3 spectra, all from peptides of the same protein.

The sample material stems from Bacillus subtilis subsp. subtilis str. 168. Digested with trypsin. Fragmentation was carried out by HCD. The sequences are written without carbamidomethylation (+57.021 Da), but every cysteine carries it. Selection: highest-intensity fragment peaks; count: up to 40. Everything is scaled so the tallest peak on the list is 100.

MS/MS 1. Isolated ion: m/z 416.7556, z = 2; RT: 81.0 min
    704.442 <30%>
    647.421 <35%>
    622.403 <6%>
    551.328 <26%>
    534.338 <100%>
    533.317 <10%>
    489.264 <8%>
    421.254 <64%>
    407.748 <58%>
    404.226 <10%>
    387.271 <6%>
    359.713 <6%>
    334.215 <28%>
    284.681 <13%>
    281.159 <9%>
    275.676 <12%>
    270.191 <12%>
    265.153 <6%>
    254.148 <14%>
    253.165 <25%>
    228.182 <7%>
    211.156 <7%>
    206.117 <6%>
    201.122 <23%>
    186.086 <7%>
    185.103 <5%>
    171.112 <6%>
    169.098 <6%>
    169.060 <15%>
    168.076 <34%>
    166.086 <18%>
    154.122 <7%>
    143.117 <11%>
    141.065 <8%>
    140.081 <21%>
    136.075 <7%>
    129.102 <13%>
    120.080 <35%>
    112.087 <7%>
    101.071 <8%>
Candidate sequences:
* QGIIRVF - 99%
Annotation:
- y4, 534.338
- y3, 421.254
- precursor-H2O++, 407.748
- imm. F, 120.080
- y5, 647.421
- b2-H2O, 168.076
- y6, 704.442
- b6++, 334.215
- b5-NH3, 551.328
- y1, 166.086
- b2-NH3, 169.060
- b5++, 284.681
- int IR, 270.191
- b5-H2O++, 275.676
- int GI-CO, 143.117
- y3-NH3, 404.226
- b3-H2O, 281.159
- a1, 101.071
- imm. R-NH3, 112.087
- b2, 186.086
- int GI, 171.112
- y2, 265.153

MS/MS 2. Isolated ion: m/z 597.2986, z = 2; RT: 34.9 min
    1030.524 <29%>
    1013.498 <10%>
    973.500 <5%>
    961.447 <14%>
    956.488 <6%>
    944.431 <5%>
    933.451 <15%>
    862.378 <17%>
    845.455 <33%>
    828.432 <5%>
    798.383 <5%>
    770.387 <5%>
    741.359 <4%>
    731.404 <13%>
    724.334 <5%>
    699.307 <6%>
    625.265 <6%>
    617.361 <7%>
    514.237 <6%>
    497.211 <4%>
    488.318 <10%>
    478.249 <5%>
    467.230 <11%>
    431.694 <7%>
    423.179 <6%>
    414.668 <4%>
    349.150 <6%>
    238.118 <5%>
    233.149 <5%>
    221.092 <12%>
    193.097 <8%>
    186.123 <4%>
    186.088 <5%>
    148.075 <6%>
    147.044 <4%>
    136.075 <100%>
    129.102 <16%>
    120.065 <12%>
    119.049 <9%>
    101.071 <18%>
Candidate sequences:
* YGQNNERVIT - 99%
Annotation:
- imm. Y, 136.075
- y9, 1030.524
- imm. Q, 101.071
- b7, 862.378
- a8, 933.451
- b8, 961.447
- y6, 731.404
- y1, 120.065
- b2, 221.092
- y4, 488.318
- y9-NH3, 1013.498
- a2, 193.097
- y5, 617.361
- b7++, 431.694
- b7-NH3++, 423.179
- int NNER, 514.237
- b3, 349.150
- int GQ, 186.088
- y8, 973.500
- y8-H2O++, 478.249
- y2, 233.149

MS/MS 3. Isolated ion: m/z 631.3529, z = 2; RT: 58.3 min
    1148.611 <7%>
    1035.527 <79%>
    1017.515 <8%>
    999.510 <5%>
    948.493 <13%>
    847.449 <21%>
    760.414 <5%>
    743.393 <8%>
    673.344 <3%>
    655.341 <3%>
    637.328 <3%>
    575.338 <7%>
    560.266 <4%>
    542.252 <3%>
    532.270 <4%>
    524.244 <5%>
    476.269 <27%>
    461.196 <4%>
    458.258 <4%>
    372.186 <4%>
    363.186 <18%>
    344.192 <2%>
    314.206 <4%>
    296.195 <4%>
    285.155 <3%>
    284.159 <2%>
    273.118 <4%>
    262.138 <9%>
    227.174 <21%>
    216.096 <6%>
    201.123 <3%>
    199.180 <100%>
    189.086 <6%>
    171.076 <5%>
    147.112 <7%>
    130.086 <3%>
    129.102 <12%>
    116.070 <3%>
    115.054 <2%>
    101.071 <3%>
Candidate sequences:
* IISTSQGVLTDK - 99%
Annotation:
- a2, 199.180
- y10, 1035.527
- y4, 476.269
- y8, 847.449
- b2, 227.174
- y3, 363.186
- y9, 948.493
- y1-H2O, 129.102
- y2, 262.138
- y10-H2O, 1017.515
- y7-NH3, 743.393
- y1, 147.112
- y11, 1148.611
- y5, 575.338
- int ST, 189.086
- int SQ, 216.096
- y7, 760.414
- int ST-H2O, 171.076
- b3-H2O, 296.195
- b3, 314.206
- int SQGV, 372.186
- y4-H2O, 458.258
- int SQG, 273.118
- int IS, 201.123
- int QGV, 285.155
- imm. Q, 101.071
- y1-NH3, 130.086

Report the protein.
Small ribosomal subunit protein uS8 (rpsH, P12879).

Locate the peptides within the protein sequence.
QGIIRVF (57-63), YGQNNERVIT (66-75), IISTSQGVLTDK (105-116).

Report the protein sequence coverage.
22% (29 of 132 residues).